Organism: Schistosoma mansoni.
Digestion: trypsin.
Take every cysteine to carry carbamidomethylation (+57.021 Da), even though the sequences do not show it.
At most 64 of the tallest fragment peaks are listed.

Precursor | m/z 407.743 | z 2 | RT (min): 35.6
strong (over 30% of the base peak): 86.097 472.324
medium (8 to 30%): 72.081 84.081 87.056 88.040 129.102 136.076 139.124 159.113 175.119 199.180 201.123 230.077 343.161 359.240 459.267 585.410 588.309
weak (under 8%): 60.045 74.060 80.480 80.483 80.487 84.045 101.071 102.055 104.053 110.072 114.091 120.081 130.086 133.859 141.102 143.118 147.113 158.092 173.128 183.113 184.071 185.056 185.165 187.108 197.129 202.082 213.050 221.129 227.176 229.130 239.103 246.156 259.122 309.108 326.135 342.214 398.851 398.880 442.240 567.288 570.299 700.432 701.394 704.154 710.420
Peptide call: NDLIIAR (prob. 0.70); NDLLLAR (prob. 0.30)
Precursor neutral mass: 813.471 Da
Fragment ions for the first candidate:
  86.097 L/I immonium
  87.056 a1
  88.040 D immonium
  158.092 y1-17
  175.119 y1
  199.180 int. LI-28
  202.082 a2
  213.050 b2-17
  227.176 int. LI
  229.130 y2-17
  230.077 b2
  246.156 y2
  326.135 b3-17
  342.214 y3-17
  343.161 b3
  359.240 y3
  472.324 y4
  585.410 y5
  700.432 y6